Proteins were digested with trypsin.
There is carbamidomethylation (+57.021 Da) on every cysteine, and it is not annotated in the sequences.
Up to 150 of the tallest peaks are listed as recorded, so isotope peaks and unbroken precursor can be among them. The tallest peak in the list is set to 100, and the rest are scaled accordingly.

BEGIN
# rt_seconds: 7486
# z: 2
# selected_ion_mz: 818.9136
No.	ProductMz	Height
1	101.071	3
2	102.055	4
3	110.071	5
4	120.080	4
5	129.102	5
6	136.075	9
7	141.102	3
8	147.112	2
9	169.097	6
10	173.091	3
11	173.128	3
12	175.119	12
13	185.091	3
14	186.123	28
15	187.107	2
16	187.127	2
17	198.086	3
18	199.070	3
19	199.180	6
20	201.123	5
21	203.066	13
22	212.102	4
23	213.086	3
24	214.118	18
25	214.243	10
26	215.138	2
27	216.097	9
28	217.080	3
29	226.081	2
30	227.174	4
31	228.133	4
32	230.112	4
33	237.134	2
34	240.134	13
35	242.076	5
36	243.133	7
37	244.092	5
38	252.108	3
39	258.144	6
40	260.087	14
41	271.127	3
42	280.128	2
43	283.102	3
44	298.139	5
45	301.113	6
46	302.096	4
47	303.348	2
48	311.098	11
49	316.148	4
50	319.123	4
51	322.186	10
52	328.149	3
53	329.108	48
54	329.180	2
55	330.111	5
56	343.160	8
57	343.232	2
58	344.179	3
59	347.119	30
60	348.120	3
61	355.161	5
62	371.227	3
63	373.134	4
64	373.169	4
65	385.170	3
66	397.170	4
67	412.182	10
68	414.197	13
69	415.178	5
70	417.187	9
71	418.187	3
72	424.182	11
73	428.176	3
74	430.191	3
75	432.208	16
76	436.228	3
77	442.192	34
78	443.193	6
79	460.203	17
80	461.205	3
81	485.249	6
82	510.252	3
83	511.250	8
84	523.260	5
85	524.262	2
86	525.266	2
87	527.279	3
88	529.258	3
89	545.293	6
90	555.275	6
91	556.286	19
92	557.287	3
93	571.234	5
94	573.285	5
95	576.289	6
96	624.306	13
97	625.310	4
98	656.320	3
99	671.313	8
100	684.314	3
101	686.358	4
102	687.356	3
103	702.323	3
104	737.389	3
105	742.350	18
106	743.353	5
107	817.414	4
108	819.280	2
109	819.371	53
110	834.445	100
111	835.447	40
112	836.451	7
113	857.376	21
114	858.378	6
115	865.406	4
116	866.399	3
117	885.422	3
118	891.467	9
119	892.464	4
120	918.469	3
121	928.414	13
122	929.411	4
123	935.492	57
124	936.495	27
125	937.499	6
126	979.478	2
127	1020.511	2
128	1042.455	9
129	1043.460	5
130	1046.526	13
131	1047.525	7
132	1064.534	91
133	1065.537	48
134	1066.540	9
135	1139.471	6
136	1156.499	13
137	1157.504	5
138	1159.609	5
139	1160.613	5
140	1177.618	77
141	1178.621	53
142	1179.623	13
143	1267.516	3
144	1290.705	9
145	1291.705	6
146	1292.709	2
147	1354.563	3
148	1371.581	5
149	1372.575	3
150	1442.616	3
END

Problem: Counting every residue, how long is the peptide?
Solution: Residue count: 15.

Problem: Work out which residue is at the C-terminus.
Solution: R = arginine.

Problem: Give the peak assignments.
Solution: y1 at 175.119, y2 at 322.186, y3 at 436.228, y4 at 523.260, y5 at 624.306, y6 at 737.389, y7 at 834.445, y8 at 935.492, y9 at 1064.534, y10 at 1177.618, y11 at 1290.705, b2 at 203.066, b3 at 260.087, b4 at 347.119, b5 at 460.203, b6 at 573.285, b7 at 702.323, y8-NH3 at 918.469, y9-H2O at 1046.526, y10-H2O at 1159.609, b3-H2O at 242.076, b4-H2O at 329.108, b5-H2O at 442.192, b6-H2O at 555.275, b7-H2O at 684.314, a4 at 319.123, a5 at 432.208, a6 at 545.293, int. SI-CO at 173.128, int. II-CO at 199.180, int. SI at 201.123, int. IT at 215.138, int. II at 227.174, int. GSI-H2O at 240.134, int. IE at 243.133, int. GSI at 258.144, int. ETP at 328.149, int. IET at 344.179, int. GSII at 371.227, int. DGSI at 373.169, E immonium at 102.055, F immonium at 120.080, b4-H2O 13C at 330.111, b4 13C at 348.120, b5-H2O 13C at 443.193, b5 13C at 461.205, y4 13C at 524.262, y5 13C at 625.310, y7 13C at 835.447, y7 13C2 at 836.451, y8 13C at 936.495, y8 13C2 at 937.499, y9-H2O 13C at 1047.525, y9 13C at 1065.537, y9 13C2 at 1066.540, y10-H2O 13C at 1160.613, y10 13C at 1178.621, y10 13C2 at 1179.623, y11 13C at 1291.705, y11 13C2 at 1292.709

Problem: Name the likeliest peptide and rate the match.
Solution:
- SDGSIIETPITSNFR (99%)

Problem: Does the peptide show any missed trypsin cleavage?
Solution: No missed cleavages.

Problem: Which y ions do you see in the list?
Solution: y1, y2, y3, y4, y5, y6, y7, y8, y9, y10 and y11.

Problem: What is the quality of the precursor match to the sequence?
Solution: Using the theoretical m/z of 818.9125, one obtains an error of +1.4 ppm.

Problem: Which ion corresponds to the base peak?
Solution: Peak at m/z 834.445, assigned y7: the last 7 residues (PITSNFR), charge 1+.